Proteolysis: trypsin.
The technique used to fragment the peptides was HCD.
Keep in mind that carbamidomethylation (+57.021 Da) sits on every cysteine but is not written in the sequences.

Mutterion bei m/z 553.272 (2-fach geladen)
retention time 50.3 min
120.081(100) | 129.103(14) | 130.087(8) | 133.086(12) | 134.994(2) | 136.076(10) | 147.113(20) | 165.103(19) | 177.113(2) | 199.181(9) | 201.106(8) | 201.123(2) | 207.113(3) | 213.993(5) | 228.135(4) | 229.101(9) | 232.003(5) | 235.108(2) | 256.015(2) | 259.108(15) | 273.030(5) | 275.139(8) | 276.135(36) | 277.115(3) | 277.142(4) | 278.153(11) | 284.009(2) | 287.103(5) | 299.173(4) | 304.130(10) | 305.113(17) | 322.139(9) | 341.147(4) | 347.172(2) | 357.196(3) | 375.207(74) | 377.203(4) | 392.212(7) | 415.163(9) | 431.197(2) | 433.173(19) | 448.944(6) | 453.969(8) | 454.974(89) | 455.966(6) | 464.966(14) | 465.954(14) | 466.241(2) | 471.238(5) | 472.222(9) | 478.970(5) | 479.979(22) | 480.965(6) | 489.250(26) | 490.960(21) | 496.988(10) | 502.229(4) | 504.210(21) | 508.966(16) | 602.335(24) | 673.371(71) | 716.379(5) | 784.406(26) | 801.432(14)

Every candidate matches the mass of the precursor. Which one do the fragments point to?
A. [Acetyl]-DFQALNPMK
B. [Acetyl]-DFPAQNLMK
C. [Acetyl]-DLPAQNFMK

Candidate A, [Acetyl]-DFQALNPMK. For the b and y ions, the match counts are 10 for A, 4 for B and 2 for C.

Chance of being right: 0.99
Marked peaks:
y1+ +K	147.113
y2+ +M	278.153
y3+ +P	375.207
y4+ +N	489.250
y5+ +L	602.335
y6+ +A	673.371
y7+ +Q	801.432
b2+ +[Acetyl]-DF	305.113
b3+ +Q	433.173
b4+ +A	504.210
y1-H2O+	129.103
y1-NH3+	130.087
y3-H2O+	357.196
y4-H2O+	471.238
y4-NH3+	472.222
y7-NH3+	784.406
y8-NH3++	466.241
b2-H2O+	287.103
b3-H2O+	415.163
internal PM-CO	201.106
internal LN	228.135
internal PM	229.101
internal FQ	276.135
internal ALN	299.173
internal FQA	347.172
immonium F	120.081